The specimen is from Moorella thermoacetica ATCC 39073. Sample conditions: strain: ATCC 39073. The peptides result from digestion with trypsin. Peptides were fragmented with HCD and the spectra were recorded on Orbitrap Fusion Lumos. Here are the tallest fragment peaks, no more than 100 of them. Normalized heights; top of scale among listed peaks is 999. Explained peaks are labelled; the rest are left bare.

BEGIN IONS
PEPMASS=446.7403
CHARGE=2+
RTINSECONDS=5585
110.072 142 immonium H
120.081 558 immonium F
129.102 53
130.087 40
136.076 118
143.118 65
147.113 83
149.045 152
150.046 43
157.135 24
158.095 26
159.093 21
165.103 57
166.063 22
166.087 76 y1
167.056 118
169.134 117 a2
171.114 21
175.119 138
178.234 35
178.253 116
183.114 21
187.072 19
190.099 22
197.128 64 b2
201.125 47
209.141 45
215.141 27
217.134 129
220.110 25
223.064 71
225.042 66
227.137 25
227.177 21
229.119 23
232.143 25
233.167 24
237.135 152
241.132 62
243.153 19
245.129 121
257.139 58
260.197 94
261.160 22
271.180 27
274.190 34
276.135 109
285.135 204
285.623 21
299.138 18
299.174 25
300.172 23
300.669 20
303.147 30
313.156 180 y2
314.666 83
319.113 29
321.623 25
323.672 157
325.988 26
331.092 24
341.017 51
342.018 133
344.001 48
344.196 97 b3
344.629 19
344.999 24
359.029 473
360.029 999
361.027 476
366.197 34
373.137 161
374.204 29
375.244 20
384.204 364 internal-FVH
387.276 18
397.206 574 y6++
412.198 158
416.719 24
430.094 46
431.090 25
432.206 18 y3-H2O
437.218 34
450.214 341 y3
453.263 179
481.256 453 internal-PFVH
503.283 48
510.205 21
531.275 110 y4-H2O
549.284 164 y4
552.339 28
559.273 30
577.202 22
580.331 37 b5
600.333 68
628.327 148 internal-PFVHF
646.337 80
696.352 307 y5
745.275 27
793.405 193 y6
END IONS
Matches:
1) VPFVHFF (0.99)
Modified residues: none | Molecular formula: C48H61N9O8 | Calculated mass: 891.4643 Da | Precursor mass error: +1.9 ppm | Intensity explained: 38% | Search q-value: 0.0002 | Specificity: one end was not made by the enzyme | Order taken from the database: none